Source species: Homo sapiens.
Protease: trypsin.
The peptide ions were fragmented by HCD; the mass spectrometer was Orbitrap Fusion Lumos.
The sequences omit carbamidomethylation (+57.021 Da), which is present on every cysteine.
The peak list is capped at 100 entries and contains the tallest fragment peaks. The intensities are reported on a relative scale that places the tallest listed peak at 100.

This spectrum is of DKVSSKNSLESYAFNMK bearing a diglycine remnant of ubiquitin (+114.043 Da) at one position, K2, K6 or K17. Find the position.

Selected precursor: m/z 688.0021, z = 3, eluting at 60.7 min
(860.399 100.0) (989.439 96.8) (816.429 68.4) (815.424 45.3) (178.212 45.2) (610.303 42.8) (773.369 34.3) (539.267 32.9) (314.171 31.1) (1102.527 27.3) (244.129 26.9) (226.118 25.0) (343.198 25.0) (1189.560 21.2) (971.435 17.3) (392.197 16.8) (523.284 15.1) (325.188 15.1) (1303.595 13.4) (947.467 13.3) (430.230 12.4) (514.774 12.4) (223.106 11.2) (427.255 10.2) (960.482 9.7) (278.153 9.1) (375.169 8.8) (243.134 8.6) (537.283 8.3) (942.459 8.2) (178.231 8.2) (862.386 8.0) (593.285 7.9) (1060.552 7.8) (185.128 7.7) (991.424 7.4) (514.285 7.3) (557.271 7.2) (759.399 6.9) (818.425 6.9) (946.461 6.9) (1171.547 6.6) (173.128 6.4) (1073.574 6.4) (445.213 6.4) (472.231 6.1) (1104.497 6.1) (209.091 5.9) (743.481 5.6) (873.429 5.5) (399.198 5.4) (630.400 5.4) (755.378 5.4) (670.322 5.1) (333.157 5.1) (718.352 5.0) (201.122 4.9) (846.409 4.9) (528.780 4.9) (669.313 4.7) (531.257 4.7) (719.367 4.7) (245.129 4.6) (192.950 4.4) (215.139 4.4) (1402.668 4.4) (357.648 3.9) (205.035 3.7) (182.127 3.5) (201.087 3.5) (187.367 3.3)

The signal assigned to b2 at 244.129, b3 at 343.198 and b4 at 430.230 is compatible with K6 and not with K2. The observation of y4 at 539.267, y5 at 610.303 and y8 at 989.439 is consistent with K6 and inconsistent with K17. The modification resides on K6; written in full, DKVSSK[GG]NSLESYAFNMK.

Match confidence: 99%
Fragment assignments: 173.128 -> SL-CO internal; 201.122 -> SL internal; 215.139 -> LE-CO internal; 226.118 -> b2-H2O; 243.134 -> LE internal; 244.129 -> b2; 278.153 -> y2; 325.188 -> b3-H2O; 333.157 -> AFN internal; 343.198 -> b3; 375.169 -> y3-NH3; 392.197 -> y3; 430.230 -> b4; 472.231 -> b8-NH3^2+; 531.257 -> SSK[GG]N internal; 537.283 -> b9^2+; 539.267 -> y4; 610.303 -> y5; 759.399 -> b6; 773.369 -> y6; 860.399 -> y7; 942.459 -> b8-H2O; 960.482 -> b8; 971.435 -> y8-H2O; 989.439 -> y8; 1073.574 -> b9; 1102.527 -> y9; 1171.547 -> y10-H2O; 1189.560 -> y10; 1303.595 -> y11